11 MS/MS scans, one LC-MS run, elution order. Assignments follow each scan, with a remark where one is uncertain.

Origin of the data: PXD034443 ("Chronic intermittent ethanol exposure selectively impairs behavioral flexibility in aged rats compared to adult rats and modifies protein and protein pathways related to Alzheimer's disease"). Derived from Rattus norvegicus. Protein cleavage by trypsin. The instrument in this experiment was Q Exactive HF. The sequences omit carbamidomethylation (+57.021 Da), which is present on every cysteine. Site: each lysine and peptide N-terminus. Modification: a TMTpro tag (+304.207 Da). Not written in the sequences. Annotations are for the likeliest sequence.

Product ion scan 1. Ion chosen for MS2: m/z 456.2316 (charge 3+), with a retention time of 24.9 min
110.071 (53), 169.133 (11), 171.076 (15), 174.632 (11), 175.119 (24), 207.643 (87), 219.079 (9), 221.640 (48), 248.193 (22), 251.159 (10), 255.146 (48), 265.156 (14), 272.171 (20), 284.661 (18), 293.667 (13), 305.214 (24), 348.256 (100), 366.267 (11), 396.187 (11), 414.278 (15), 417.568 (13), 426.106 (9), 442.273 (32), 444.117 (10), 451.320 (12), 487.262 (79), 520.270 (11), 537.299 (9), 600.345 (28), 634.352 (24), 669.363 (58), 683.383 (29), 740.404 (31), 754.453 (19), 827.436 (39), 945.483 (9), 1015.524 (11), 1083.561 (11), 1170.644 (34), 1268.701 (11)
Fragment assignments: 487.262 (y4); 669.363 (b4-H3PO4); 110.071 (imm. H); 221.640 (b1++); 255.146 (y2-NH3); 827.436 (y8-H3PO4); 442.273 (b1); 740.404 (y7-H3PO4); 683.383 (y6-H3PO4); 600.345 (y5); 175.119 (y1); 305.214 (whole tag); 272.171 (y2); 284.661 (b3-H2O++); 414.278 (a1); 265.156 (b2++); 293.667 (b3++)
Top candidate: HSGT(ph)ISQPR
Probability correct: 0.99
Mods: phosphorylation on T4

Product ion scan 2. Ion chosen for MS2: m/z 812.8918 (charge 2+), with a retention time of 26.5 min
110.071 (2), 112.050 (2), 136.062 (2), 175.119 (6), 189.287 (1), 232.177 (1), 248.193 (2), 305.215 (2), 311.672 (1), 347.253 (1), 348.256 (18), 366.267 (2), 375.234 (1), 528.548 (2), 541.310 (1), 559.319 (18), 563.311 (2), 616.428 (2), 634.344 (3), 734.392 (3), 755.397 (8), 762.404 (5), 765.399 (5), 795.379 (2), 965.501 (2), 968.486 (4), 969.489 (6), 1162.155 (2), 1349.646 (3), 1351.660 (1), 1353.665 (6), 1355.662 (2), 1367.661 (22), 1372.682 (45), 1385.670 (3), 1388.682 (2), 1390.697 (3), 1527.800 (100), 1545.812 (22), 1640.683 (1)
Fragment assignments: 559.319 (y5); 175.119 (y1); 762.404 (b5); 765.399 (y7-H3PO4); 968.486 (b7-H3PO4); 634.344 (b4); 110.071 (imm. H); 305.215 (whole tag); 563.311 (b3); 541.310 (y5-H2O); 375.234 (y3)
Top candidate: GNSAQHS(ph)PSSLR
Probability correct: 0.90
Mods: phosphorylation on S7

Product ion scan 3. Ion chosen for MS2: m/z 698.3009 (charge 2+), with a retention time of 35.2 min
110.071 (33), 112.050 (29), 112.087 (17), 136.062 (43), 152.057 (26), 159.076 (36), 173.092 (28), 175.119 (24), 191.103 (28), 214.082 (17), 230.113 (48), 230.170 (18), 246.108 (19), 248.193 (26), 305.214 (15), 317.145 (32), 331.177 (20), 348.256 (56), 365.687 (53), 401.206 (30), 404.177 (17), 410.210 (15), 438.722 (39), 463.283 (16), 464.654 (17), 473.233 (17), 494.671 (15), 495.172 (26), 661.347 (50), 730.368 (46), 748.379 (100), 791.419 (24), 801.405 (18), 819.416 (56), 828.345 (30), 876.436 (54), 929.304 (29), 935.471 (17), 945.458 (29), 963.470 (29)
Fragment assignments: 748.379 (b5-H3PO4); 819.416 (b6-H3PO4); 876.436 (b7-H3PO4); 661.347 (b4-H3PO4); 230.113 (y3-H2O); 317.145 (y4-H2O); 828.345 (b5-H2O); 963.470 (b8-H3PO4); 173.092 (y2-H2O); 191.103 (y2); 246.108 (internal-SGT); 404.177 (y5-H2O); 463.283 (b2); 305.214 (whole tag)
Top candidate: SAS(ph)ESAGSSGTA
Probability correct: 0.95
Mods: phosphorylation on S3

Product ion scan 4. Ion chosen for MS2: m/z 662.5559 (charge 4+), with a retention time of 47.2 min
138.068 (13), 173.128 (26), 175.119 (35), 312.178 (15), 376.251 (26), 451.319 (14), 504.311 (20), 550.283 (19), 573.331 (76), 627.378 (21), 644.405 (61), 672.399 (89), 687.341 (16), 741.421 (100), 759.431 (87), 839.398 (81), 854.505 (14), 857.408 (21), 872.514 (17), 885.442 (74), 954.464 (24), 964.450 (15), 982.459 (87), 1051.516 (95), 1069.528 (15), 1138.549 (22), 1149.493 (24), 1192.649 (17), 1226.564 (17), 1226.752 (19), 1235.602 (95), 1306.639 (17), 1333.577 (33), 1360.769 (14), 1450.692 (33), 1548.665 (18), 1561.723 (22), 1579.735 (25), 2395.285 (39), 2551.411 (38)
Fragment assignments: 1051.516 (y9-H3PO4); 1235.602 (y11-H3PO4); 672.399 (b4-H3PO4); 759.431 (b5-H3PO4); 839.398 (b5-H2O); 573.331 (b3-H3PO4); 885.442 (y7); 175.119 (y1); 1450.692 (y14-H3PO4); 1333.577 (y11); 376.251 (b1); 1579.735 (y15-H3PO4); 1149.493 (y9); 954.464 (y8-H3PO4); 1138.549 (b8-H2O); 857.408 (b5); 504.311 (b2); 550.283 (y4); 1548.665 (y14); 872.514 (b6-H3PO4); 1306.639 (y12-H3PO4); 1226.564 (b9-NH3); 687.341 (y5); 312.178 (y2)
Top candidate: AQS(ph)VSLEGSAPSPS(ph)PTHTHHR
Probability correct: 0.98
Mods: phosphorylation on S3 and phosphorylation on S14

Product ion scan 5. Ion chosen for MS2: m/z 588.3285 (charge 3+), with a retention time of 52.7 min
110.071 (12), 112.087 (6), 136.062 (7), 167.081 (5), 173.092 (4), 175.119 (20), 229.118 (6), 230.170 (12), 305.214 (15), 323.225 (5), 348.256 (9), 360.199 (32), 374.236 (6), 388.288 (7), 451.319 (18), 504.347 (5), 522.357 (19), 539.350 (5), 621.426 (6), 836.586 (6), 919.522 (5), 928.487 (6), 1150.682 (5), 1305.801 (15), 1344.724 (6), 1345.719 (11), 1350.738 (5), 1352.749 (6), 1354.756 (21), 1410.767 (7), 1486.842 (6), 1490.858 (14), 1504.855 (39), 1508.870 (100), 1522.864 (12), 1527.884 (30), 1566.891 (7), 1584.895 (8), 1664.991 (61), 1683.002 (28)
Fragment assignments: 360.199 (y3); 175.119 (y1); 305.214 (whole tag); 1305.801 (b7-H3PO4); 1490.858 (b9-H3PO4); 112.087 (imm. R-NH3); 836.586 (b2); 928.487 (y9-H3PO4); 539.350 (b5-H3PO4++)
Top candidate: KVTGT(ph)LDANR
Probability correct: 0.65
Close rivals: KVT(ph)GTLDANR 0.35
Same sequence; the site is what is uncertain.

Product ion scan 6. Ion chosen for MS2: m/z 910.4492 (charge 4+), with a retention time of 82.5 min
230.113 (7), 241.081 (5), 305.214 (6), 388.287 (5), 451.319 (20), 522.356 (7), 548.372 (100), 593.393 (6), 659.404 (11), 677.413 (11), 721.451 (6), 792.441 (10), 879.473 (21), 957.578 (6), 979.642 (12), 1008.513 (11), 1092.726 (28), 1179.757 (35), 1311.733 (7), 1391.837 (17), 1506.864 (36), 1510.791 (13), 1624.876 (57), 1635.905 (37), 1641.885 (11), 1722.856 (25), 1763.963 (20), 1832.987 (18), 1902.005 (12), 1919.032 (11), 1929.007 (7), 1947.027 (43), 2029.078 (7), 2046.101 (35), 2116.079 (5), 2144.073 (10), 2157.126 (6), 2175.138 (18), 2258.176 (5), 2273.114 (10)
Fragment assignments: 548.372 (y2); 1947.027 (b12-H3PO4); 1635.905 (b9); 1506.864 (b8); 2046.101 (b13-H3PO4); 1179.757 (b5); 1092.726 (b4); 879.473 (y5); 1763.963 (b10); 451.319 (y1); 1832.987 (b11-H3PO4); 2175.138 (b14-H3PO4); 1391.837 (b7); 979.642 (b3); 659.404 (y3-H2O); 677.413 (y3); 1008.513 (y6); 2144.073 (b13); 792.441 (y4); 2273.114 (b14); 230.113 (internal-TQ); 305.214 (whole tag); 2116.079 (a13)
Top candidate: KLEISPDDEQS(ph)NVETQEESDEPK
Probability correct: 0.95
Mods: phosphorylation on S11

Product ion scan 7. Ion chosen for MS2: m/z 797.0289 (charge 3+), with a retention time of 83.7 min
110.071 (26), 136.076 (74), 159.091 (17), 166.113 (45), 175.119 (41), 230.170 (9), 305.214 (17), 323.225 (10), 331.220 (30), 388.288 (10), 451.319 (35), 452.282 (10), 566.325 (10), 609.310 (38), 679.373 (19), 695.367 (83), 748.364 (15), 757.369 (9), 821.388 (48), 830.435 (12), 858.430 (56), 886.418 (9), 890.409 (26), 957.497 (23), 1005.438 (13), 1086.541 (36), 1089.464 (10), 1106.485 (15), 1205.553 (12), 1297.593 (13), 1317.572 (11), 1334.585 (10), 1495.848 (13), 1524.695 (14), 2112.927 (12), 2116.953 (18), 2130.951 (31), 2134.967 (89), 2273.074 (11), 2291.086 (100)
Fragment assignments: 695.367 (b3); 136.076 (imm. Y); 858.430 (b4); 821.388 (y6); 166.113 (y2++); 175.119 (y1); 609.310 (y4); 1086.541 (b6); 331.220 (y2); 890.409 (y7-H3PO4); 957.497 (b5); 305.214 (whole tag); 1106.485 (y9-H3PO4); 1005.438 (y8-H3PO4); 1205.553 (y10-H3PO4); 830.435 (a4); 452.282 (b1); 1334.585 (y11-H3PO4); 566.325 (b2)
Top candidate: FNEYVEVTDS(ph)PDYDRR
Probability correct: 0.99
Mods: phosphorylation on S10

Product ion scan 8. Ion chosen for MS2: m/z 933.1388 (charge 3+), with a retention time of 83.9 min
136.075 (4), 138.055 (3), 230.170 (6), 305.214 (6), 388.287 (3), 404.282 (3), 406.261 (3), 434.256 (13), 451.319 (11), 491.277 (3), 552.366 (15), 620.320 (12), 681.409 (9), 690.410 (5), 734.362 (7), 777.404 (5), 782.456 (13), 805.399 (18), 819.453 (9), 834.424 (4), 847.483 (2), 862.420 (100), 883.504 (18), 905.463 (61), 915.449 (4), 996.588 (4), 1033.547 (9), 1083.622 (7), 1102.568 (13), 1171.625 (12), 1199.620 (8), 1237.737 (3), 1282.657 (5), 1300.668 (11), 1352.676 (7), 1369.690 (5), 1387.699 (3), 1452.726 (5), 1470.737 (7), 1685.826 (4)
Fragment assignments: 883.504 (y5); 552.366 (y2); 782.456 (y4); 1102.568 (b8-H3PO4); 1300.668 (b10-H3PO4); 451.319 (y1); 1033.547 (b7); 819.453 (b5); 681.409 (y3); 1199.620 (b9-H3PO4); 1083.622 (y7); 305.214 (whole tag); 690.410 (b4); 996.588 (y6); 1387.699 (b11-H3PO4); 404.282 (b1)
Top candidate: VNTAEDVS(ph)PTSTQSLTTETK
Probability correct: 0.95
Mods: phosphorylation on S8

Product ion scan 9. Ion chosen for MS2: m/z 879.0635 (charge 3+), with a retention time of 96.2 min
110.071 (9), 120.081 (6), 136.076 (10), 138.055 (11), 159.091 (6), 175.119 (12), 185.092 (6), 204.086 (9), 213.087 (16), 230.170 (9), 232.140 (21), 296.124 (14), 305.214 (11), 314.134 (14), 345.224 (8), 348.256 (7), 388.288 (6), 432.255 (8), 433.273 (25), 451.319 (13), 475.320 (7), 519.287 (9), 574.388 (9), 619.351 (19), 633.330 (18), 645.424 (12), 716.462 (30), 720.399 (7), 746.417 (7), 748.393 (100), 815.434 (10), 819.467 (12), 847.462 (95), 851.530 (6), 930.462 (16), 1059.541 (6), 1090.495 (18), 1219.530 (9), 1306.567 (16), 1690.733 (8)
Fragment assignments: 748.393 (b3); 847.462 (b4); 433.273 (b1); 232.140 (y2); 619.351 (b2); 633.330 (y6); 1090.495 (y10-H3PO4); 930.462 (y9-H3PO4); 1306.567 (y12-H3PO4); 213.087 (internal-PD); 314.134 (internal-PDT); 296.124 (internal-PDT-H2O); 819.467 (a4); 175.119 (y1); 305.214 (whole tag); 815.434 (y8-H3PO4); 1219.530 (y11-H3PO4); 519.287 (y5); 345.224 (y3); 432.255 (y4); 1690.733 (y16-H3PO4); 720.399 (a3); 746.417 (y7); 159.091 (imm. W); 1059.541 (b6); 185.092 (internal-PD-CO)
Top candidate: QWEVPDTASECDS(ph)LNSSIGR
Probability correct: 0.99
Mods: phosphorylation on S13

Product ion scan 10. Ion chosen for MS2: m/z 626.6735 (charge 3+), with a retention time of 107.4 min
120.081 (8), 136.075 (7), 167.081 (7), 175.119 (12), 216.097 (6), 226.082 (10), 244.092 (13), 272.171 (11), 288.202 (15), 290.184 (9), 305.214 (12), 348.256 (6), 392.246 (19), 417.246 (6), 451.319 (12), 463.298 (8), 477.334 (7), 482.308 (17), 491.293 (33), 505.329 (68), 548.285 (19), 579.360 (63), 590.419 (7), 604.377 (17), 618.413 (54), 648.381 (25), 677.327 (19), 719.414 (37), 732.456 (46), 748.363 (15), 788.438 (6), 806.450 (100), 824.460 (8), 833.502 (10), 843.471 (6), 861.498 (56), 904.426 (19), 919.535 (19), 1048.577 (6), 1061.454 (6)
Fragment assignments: 806.450 (y8-H3PO4); 505.329 (b2); 579.360 (y5); 861.498 (b5); 618.413 (b3); 732.456 (b4); 719.414 (y7-H3PO4); 648.381 (y6-H3PO4); 919.535 (y9-H3PO4); 904.426 (y8); 392.246 (b1); 482.308 (y4); 244.092 (internal-NE); 305.214 (whole tag); 175.119 (y1); 272.171 (y2); 226.082 (internal-NE-H2O); 833.502 (a5); 290.184 (y5++); 590.419 (a3); 477.334 (a2); 1048.577 (y10-H3PO4); 216.097 (internal-NE-CO)
Top candidate: SLINEISAS(ph)PPLPR
Probability correct: 0.99
Mods: phosphorylation on S9

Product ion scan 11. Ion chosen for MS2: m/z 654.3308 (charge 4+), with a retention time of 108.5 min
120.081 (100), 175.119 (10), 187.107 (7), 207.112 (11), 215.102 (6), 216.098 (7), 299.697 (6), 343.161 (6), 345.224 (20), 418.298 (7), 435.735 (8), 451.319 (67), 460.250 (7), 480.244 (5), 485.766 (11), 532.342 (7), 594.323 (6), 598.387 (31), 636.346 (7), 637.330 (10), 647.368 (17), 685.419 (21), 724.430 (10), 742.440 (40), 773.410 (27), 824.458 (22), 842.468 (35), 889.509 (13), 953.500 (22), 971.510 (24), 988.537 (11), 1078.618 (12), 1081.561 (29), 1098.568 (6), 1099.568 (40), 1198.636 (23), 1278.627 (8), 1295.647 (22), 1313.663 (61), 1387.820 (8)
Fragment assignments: 120.081 (imm. F); 451.319 (y1); 1313.663 (b11-H3PO4); 1099.568 (b9-H3PO4); 742.440 (y4); 598.387 (y2); 773.410 (y11++); 971.510 (b8-H3PO4); 1198.636 (b10-H3PO4); 685.419 (y3); 647.368 (b4); 889.509 (y5); 724.430 (y4-H2O); 418.298 (b1); 187.107 (internal-VS); 216.098 (internal-SQ); 532.342 (b3); 299.697 (y2++); 343.161 (internal-QVD); 215.102 (internal-VD)
Top candidate: LGGDGS(ph)PTQVDVSQFGSFK
Probability correct: 0.98
Mods: phosphorylation on S6